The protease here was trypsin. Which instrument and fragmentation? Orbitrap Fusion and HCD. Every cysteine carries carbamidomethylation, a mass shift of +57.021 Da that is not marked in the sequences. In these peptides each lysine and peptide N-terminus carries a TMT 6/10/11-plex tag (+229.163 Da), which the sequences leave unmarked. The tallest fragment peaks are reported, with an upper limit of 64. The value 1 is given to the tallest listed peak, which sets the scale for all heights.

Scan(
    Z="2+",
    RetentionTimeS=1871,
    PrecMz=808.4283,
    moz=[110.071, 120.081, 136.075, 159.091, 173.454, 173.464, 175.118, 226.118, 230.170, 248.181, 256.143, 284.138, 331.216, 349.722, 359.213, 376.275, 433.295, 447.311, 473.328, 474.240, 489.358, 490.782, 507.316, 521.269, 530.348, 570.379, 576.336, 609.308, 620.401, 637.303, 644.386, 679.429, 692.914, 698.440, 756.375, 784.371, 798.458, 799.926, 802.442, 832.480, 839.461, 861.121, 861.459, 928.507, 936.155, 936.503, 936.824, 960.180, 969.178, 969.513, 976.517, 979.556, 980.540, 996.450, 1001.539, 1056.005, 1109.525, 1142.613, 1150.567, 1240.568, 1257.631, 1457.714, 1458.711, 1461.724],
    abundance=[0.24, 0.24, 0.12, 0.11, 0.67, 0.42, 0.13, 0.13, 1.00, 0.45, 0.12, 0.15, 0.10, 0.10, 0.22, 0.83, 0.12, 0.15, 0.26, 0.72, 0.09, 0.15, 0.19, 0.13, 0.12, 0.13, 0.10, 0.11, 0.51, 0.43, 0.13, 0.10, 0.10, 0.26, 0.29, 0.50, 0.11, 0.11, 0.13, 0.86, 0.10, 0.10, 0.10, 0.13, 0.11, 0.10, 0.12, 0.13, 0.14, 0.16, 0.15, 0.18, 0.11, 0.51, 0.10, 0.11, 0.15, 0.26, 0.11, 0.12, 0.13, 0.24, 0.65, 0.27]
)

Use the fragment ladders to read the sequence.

The neutral mass of the precursor (m/z 808.4283, 2+) is 1614.842 Da.

y-ion ladder, read starting at the C-terminus, from H2O plus a proton (19.018):
y1 376.275: +357.257 = K(+229.16)
y2 507.316: +131.041 = M
y3 620.401: +113.085 = L/I
y5 832.480: +212.079 = a gap, perhaps D + P
y6 979.556: +147.076 = F
y7 1142.613: +163.057 = Y
y8 1257.631: +115.018 = D
Mass difference, last y ion to MH+: 358.22 = E with the terminal +229.16

Start at 1.007 (a proton) and follow the b series from the N-terminus:
b1 359.213: +358.206 = E with the terminal +229.16
b2 474.240: +115.027 = D
b3 637.303: +163.063 = Y
b4 784.371: +147.068 = F
b6 996.450: +212.079 = a gap, perhaps D + P
b7 1109.525: +113.075 = L/I
b8 1240.568: +131.043 = M
Subtracting water and the last b ion from MH+: 357.27 = K(+229.16)

Putting the steps together: EDYF[gap 212.079]LMK. This is not a full sequence. Read L as L or I.

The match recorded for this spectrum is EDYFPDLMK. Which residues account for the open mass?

Gap 212.079 -> PD (212.080)
Its calculated mass is 1614.837 Da, and the precursor gives 1614.842.

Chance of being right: 99%
Peak identities: 120.081 -> F immonium; 136.075 -> Y immonium; 230.170 -> intact tag; 331.216 -> a1+; 359.213 -> b1+; 376.275 -> y1+; 474.240 -> b2+; 507.316 -> y2+; 609.308 -> a3+; 620.401 -> y3+; 637.303 -> b3+; 756.375 -> a4+; 784.371 -> b4+; 832.480 -> y5+; 979.556 -> y6+; 996.450 -> b6+; 1109.525 -> b7+; 1142.613 -> y7+; 1240.568 -> b8+; 1257.631 -> y8+